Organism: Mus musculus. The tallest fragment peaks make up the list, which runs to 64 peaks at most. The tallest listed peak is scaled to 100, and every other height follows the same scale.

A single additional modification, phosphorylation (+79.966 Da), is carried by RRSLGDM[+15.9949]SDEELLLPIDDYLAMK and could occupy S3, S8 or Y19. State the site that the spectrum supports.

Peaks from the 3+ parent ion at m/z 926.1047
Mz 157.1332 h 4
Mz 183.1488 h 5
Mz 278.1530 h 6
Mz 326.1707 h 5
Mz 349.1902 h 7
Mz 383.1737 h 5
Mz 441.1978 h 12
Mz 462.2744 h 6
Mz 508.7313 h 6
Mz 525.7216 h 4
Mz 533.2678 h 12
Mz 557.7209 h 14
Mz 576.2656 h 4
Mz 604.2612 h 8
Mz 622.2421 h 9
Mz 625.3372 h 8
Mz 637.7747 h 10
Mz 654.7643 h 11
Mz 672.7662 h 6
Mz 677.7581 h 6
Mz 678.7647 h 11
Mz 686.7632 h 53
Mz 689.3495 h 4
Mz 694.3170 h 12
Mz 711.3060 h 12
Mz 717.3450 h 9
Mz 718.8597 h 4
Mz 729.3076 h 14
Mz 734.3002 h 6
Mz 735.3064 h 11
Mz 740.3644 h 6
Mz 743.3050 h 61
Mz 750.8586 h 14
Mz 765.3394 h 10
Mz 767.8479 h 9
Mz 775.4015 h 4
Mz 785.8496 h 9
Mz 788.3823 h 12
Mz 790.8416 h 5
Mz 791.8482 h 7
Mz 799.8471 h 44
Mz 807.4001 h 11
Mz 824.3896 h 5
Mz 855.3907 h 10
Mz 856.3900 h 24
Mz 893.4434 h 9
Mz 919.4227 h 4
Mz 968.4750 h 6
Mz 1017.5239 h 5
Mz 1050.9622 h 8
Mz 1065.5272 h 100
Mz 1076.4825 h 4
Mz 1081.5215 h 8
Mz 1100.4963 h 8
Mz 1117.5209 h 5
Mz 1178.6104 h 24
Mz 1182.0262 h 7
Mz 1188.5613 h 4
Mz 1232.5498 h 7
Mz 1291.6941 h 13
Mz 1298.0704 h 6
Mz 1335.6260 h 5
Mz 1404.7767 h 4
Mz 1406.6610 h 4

On the basis of b6²⁺ at 383.1737 and b6 at 765.3394, the site that fits is S3, not S8. There is a fit between b11²⁺ at 686.7632, b12²⁺ at 743.3050 and y9 at 1065.5272 and S3, and none between b11²⁺ at 686.7632, b12²⁺ at 743.3050 and y9 at 1065.5272 and Y19. The site turns out to be S3: RRS[+79.9663]LGDM[+15.9949]SDEELLLPIDDYLAMK.

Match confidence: highly likely
Next best: RRSLGDM[+15.9949]S[+79.9663]DEELLLPIDDYLAMK - less likely
Marked peaks for the first candidate:
y2	278.1530
internal PID	326.1707
y3	349.1902
b6²⁺	383.1737
internal PIDD	441.1978
y4	462.2744
b9-H3PO4²⁺	508.7313
y9²⁺	533.2678
b9²⁺	557.7209
b4-NH3	576.2656
internal PIDDY	604.2612
b10²⁺	622.2421
y5	625.3372
b11-H3PO4²⁺	637.7747
b11-H2O²⁺	677.7581
b11²⁺	686.7632
b12-H3PO4²⁺	694.3170
internal PIDDYL	717.3450
b12-H2O²⁺	734.3002
y6	740.3644
b12²⁺	743.3050
b13-H3PO4²⁺	750.8586
b6	765.3394
b13-H2O²⁺	790.8416
b13²⁺	799.8471
b14-H3PO4²⁺	807.4001
y7	855.3907
b14²⁺	856.3900
precursor-H3PO4³⁺	893.4434
y8	968.4750
y9	1065.5272
b18²⁺	1076.4825
y10	1178.6104
y21²⁺	1232.5498
y11	1291.6941
y12	1404.7767